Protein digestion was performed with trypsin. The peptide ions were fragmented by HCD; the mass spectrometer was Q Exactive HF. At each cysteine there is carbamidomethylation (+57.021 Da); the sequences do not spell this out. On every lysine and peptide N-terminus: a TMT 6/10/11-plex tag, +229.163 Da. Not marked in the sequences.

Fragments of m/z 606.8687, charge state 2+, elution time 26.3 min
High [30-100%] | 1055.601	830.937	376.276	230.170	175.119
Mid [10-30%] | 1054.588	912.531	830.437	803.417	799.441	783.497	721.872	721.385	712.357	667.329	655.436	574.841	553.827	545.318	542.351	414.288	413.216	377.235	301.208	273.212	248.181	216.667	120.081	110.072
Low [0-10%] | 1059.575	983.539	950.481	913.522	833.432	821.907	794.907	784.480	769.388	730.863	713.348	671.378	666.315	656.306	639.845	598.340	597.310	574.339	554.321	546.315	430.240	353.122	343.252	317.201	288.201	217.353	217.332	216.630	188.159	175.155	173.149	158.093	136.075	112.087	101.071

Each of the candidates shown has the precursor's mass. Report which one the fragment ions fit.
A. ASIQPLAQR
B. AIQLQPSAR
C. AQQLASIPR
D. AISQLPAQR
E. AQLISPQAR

Chosen: B (AIQLQPSAR). Matched b and y fragment ions: 3 for A, 10 for B, 4 for C, 5 for D and 7 for E.

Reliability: high
Peak labels: whole tag (230.170); y1 (175.119); b5 (783.497); b1 (301.208); b3 (542.351); y4-NH3 (413.216); b4 (655.436); y8 (912.531); y7 (799.441); b2 (414.288); a1 (273.212); y4 (430.240); y1-NH3 (158.093); imm(Q) (101.071); imm(R-NH3) (112.087); y6 (671.378)